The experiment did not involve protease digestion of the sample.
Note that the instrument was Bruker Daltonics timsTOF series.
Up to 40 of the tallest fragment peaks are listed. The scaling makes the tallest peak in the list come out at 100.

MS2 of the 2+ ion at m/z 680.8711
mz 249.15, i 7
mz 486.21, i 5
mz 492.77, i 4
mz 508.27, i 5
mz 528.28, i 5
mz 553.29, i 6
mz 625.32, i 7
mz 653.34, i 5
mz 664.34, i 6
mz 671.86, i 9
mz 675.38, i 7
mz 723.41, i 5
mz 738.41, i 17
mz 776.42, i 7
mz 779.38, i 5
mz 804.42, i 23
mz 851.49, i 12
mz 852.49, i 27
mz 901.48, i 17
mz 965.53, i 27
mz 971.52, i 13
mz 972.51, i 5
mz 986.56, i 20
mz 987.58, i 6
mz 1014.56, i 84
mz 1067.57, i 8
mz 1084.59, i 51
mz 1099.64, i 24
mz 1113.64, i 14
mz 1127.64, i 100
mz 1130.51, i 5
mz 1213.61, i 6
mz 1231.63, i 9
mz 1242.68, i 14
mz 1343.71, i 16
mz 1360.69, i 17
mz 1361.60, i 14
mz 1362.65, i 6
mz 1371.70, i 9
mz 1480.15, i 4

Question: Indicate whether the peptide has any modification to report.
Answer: Nope.

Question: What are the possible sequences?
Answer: YIIEREPLINT
Probability: 99%

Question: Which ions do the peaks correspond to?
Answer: 528.28 (internal-IERE), 675.38 (b5), 776.42 (a6), 804.42 (b6), 901.48 (b7), 971.52 (y8), 972.51 (y8 M+1), 986.56 (a8), 1014.56 (b8), 1067.57 (y9-NH3), 1084.59 (y9), 1099.64 (a9), 1127.64 (b9)